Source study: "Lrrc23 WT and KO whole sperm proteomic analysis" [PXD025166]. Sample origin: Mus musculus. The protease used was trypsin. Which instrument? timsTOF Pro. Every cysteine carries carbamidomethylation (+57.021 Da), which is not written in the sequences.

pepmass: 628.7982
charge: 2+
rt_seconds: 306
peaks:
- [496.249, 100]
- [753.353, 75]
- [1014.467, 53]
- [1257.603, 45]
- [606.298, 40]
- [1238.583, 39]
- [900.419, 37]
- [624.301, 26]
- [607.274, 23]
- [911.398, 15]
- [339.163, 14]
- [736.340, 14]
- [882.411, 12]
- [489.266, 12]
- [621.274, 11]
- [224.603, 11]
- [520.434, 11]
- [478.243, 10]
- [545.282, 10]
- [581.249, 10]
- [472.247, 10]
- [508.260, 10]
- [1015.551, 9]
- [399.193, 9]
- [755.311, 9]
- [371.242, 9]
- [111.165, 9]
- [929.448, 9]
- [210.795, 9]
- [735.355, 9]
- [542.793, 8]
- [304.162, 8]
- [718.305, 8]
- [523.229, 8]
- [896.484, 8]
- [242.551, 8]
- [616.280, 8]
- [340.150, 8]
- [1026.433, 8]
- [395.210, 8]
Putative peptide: ELNFEQPHDK
Estimated confidence: 99%
Competing matches: none
Mods: none; Elemental formula: C55H81N15O19; Intensity explained: 58%; Backbone bonds with an ion: 6 of 9; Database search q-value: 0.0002; Residues the ladder does not order: E1-L2, H8-K10
Ions assigned: [(399.193, "y3+"), (496.249, "y4+"), (624.301, "y5+"), (753.353, "y6+"), (900.419, "y7+"), (1014.467, "y8+"), (478.243, "y4-H2O+"), (606.298, "y5-H2O+"), (607.274, "y5-NH3+"), (735.355, "y6-H2O+"), (736.340, "y6-NH3+"), (882.411, "y7-H2O+"), (339.163, "b3-H2O+"), (340.150, "b3-NH3+")]